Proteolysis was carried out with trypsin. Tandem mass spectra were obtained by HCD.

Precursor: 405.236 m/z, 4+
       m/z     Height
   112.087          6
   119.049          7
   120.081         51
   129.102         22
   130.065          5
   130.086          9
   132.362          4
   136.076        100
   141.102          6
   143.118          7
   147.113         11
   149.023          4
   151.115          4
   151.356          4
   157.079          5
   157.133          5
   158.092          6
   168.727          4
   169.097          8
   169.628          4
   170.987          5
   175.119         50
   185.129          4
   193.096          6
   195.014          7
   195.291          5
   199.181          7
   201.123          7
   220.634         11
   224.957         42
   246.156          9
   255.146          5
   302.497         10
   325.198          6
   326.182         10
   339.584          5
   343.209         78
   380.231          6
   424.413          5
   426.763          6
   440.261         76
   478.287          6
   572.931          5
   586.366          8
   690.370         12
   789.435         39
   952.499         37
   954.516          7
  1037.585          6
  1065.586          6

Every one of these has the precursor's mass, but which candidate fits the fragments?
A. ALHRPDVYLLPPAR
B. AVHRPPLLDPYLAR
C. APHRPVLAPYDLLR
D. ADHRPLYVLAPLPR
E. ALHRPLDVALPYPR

The peptide is ALHRPDVYLLPPAR (A).

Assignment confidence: very strong, 99%
Assigned peaks:
  112.087 R-NH3 immonium
  136.076 Y immonium
  141.102 internal PA-CO
  157.133 a2
  158.092 y1-NH3
  169.097 internal PA
  175.119 y1
  185.129 b2
  220.634 y4^2
  246.156 y2
  325.198 y3-H2O
  326.182 y3-NH3
  343.209 y3
  440.261 y4
  478.287 b4
  690.370 b6
  789.435 b7
  952.499 b8
  1037.585 a9
  1065.586 b9